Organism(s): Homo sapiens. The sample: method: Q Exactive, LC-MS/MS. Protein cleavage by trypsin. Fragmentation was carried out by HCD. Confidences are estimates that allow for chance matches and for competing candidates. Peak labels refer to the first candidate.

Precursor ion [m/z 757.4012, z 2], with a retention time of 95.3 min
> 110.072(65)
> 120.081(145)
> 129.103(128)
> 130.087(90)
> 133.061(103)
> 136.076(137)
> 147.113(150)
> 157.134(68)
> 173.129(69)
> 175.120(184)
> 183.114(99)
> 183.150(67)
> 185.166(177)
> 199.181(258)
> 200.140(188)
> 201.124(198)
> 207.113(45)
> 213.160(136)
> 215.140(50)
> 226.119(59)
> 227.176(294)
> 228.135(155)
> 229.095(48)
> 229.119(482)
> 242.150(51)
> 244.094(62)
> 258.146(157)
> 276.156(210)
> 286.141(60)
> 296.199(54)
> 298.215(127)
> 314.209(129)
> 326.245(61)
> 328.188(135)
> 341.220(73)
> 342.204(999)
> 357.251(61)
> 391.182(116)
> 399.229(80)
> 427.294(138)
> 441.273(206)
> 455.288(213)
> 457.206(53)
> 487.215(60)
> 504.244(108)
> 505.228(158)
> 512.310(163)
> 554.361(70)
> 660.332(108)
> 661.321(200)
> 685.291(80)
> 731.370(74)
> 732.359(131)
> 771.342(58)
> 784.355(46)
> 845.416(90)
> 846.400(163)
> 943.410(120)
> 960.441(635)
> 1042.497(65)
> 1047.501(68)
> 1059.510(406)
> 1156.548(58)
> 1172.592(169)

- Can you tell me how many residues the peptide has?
  Residues: 14.

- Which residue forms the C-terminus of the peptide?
  Lysine, i.e. K.

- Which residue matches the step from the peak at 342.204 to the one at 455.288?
  Observed difference: 113.084. Matching residue: leucine or isoleucine (L/I). Residue mass: 113.084.

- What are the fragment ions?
  - y1, 147.11
- y2, 276.16
- y3, 391.18
- y4, 505.23
- y6, 661.32
- y7, 732.36
- y8, 846.40
- y9, 960.44
- y10, 1059.51
- y11, 1172.59
- b2, 229.12
- b3, 342.20
- b4, 455.29
- b5, 554.36
- y1-H2O, 129.10
- y1-NH3, 130.09
- y2-H2O, 258.15
- y4-H2O, 487.22
- y9-NH3, 943.41
- a2, 201.12
- a3, 314.21
- a4, 427.29
- internal LV-CO, 185.17
- internal IL-CO, 199.18
- internal LV, 213.16
- internal IL, 227.18
- internal AGV, 228.14
- internal NN, 229.10
- internal ILV, 326.25
- internal DILV, 441.27

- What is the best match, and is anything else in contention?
  - LDILVNNAGVNN(deam)EK: 0.90

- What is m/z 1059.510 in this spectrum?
  m/z 1059.510, ion y10, the last 10 residues (VNNAGVNNEK), charge 1+.